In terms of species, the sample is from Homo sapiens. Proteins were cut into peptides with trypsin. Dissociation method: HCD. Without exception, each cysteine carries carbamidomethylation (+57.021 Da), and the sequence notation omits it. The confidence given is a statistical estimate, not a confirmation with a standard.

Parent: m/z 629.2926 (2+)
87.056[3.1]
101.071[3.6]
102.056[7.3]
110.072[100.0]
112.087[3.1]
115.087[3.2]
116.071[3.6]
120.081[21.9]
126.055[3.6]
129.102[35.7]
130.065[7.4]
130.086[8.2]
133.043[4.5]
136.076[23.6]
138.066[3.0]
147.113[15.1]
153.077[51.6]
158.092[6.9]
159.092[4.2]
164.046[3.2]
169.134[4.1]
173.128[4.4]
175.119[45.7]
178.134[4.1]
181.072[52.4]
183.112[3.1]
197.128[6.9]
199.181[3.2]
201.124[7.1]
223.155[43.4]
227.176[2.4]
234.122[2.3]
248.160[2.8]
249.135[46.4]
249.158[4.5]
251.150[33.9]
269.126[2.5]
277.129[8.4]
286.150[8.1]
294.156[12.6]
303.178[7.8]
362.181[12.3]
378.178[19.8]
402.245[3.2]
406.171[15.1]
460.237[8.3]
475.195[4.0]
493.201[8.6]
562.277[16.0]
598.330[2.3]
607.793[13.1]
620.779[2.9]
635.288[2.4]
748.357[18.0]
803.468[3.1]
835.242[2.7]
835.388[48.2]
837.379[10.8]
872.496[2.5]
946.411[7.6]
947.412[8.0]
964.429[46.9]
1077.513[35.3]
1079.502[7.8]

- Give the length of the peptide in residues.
  Its length is 9 residues.

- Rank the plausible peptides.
  1. [Carbamyl]-HLESWCVQR [0.99]

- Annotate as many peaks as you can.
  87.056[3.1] unassigned
101.071[3.6] imm. Q
102.056[7.3] imm. E
110.072[100.0] imm. H
112.087[3.1] imm. R-NH3
115.087[3.2] unassigned
116.071[3.6] unassigned
120.081[21.9] unassigned
126.055[3.6] unassigned
129.102[35.7] unassigned
130.065[7.4] unassigned
130.086[8.2] unassigned
133.043[4.5] imm. C(cam)
136.076[23.6] unassigned
138.066[3.0] unassigned
147.113[15.1] unassigned
153.077[51.6] a1
158.092[6.9] y1-NH3
159.092[4.2] imm. W
164.046[3.2] unassigned
169.134[4.1] unassigned
173.128[4.4] unassigned
175.119[45.7] y1
178.134[4.1] unassigned
181.072[52.4] b1
183.112[3.1] unassigned
197.128[6.9] unassigned
199.181[3.2] unassigned
201.124[7.1] unassigned
223.155[43.4] unassigned
227.176[2.4] unassigned
234.122[2.3] unassigned
248.160[2.8] unassigned
249.135[46.4] unassigned
249.158[4.5] unassigned
251.150[33.9] unassigned
269.126[2.5] unassigned
277.129[8.4] unassigned
286.150[8.1] y2-NH3
294.156[12.6] b2
303.178[7.8] y2
362.181[12.3] unassigned
378.178[19.8] unassigned
402.245[3.2] y3
406.171[15.1] unassigned
460.237[8.3] unassigned
475.195[4.0] unassigned
493.201[8.6] unassigned
562.277[16.0] y4
598.330[2.3] unassigned
607.793[13.1] unassigned
620.779[2.9] prec-NH3++
635.288[2.4] unassigned
748.357[18.0] y5
803.468[3.1] unassigned
835.242[2.7] unassigned
835.388[48.2] y6
837.379[10.8] unassigned
872.496[2.5] unassigned
946.411[7.6] y7-H2O
947.412[8.0] y7-NH3
964.429[46.9] y7
1077.513[35.3] y8
1079.502[7.8] unassigned